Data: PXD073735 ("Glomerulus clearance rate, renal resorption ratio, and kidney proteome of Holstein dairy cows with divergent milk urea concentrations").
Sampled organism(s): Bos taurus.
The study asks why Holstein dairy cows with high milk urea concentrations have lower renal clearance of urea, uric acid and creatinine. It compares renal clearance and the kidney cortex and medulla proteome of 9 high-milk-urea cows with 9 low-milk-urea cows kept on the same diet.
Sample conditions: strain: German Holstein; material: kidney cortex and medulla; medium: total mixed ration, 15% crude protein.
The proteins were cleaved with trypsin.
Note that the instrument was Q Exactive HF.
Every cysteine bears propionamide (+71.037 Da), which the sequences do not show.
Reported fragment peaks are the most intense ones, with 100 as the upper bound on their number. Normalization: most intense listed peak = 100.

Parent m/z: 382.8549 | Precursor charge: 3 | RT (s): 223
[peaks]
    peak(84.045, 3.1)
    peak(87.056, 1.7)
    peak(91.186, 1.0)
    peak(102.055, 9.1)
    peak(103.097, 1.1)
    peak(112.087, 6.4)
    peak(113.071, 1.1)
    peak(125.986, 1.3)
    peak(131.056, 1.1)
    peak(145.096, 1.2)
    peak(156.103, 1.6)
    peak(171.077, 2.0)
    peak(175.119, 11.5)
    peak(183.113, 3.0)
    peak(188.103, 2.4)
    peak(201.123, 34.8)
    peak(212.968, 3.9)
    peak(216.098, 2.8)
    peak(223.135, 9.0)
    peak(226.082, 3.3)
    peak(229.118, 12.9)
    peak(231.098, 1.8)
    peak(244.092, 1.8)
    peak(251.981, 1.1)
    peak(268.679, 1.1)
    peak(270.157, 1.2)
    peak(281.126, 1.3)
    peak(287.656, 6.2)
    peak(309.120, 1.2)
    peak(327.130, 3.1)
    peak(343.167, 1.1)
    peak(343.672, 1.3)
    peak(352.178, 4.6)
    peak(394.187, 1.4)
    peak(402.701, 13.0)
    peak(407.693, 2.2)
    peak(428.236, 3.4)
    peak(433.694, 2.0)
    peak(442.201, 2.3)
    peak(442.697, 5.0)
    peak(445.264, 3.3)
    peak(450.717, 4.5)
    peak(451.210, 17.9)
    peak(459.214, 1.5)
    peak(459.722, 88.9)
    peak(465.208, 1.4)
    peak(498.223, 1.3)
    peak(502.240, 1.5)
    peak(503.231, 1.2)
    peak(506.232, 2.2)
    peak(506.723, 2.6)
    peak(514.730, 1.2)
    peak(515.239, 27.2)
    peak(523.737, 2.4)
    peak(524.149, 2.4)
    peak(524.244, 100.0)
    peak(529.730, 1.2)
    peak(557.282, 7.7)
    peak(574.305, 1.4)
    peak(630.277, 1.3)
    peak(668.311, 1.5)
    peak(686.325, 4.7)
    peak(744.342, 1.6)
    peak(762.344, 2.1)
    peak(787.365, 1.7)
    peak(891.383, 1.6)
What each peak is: 175.12 -> y_1 | 445.26 -> y_3 | 223.14 -> y_3++ | 574.31 -> y_4 | 287.66 -> y_4++ | 352.18 -> y_5++ | 402.70 -> y_6++ | 459.72 -> y_7++ | 524.24 -> y_8++ | 229.12 -> b_2 | 428.24 -> y_3-NH3 | 557.28 -> y_4-NH3 | 686.33 -> y_5-NH3 | 787.37 -> y_6-NH3 | 394.19 -> y_6-NH3++ | 450.72 -> y_7-H2O++ | 451.21 -> y_7-NH3++ | 515.24 -> y_8-H2O++ | 201.12 -> a_2 | 188.10 -> internal-NT-CO | 216.10 -> internal-NT | 226.08 -> internal-EN-H2O | 231.10 -> internal-TE | 244.09 -> internal-EN | 84.05 -> immonium E-H2O | 87.06 -> immonium N | 102.06 -> immonium E | 112.09 -> immonium R-NH3
Call: VENTEENRR, 99%
PTMs: none; Monoisotopic mass: 1145.5425 Da; Error: +0.3 ppm; Share of listed intensity explained: 85%; Backbone bonds with an ion: 7 of 8; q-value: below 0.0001; Measured neutral mass: 1145.543 Da